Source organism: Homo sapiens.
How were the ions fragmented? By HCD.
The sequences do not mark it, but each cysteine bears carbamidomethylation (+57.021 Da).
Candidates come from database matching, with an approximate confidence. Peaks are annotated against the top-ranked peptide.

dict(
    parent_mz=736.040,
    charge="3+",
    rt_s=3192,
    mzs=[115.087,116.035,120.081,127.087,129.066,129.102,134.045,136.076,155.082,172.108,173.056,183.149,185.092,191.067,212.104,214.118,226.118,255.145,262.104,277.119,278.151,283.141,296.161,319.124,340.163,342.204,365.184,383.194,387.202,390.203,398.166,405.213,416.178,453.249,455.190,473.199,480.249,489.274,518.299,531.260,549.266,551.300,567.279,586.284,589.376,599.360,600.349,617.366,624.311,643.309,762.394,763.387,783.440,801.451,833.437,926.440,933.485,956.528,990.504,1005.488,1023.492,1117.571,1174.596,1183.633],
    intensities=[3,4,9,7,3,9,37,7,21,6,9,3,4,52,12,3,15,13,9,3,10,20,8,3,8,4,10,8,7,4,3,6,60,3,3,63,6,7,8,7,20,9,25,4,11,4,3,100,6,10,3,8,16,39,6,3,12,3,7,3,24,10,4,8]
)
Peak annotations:
m/z 134.05: y1
m/z 191.07: y2
m/z 262.10: y3
m/z 319.12: y4
m/z 416.18: y5
m/z 473.20: y6
m/z 586.28: y7
m/z 643.31: y8
m/z 926.44: y10
m/z 1023.49: y11
m/z 405.21: b3
m/z 518.30: b4
m/z 617.37: b5
m/z 801.45: b7
m/z 1183.63: b11
m/z 116.04: y1-H2O
m/z 173.06: y2-H2O
m/z 398.17: y5-H2O
m/z 455.19: y6-H2O
m/z 1005.49: y11-H2O
m/z 387.20: b3-H2O
m/z 599.36: b5-H2O
m/z 783.44: b7-H2O
m/z 489.27: b9-H2O^2
m/z 127.09: int(GP-CO)
m/z 129.07: int(GA)
m/z 155.08: int(GP)
m/z 185.09: int(PS)
m/z 212.10: int(GPG)
m/z 226.12: int(PGA)
m/z 277.12: int(FE)
m/z 278.15: int(PPT-H2O)
m/z 283.14: int(GPGA)
m/z 296.16: int(PPT)
m/z 342.20: int(ELV)
m/z 383.19: int(SPPT)
m/z 390.20: int(FEL)
m/z 480.25: int(PSPPT)
m/z 551.30: int(PPWGL)
m/z 567.28: int(PSPPTS)
m/z 120.08: imm. F
Proposed sequence: KFELVPSPPTSPPWGLGPGAGD
P(correct): 90%
Modified residues: none
Theoretical neutral mass: 2205.1106 Da
Backbone bonds with an ion: 14 of 21
Observed mass: 2205.098 Da
Order not shown by the fragments: K1-E3, P6-S7, P8-S11, P13-W14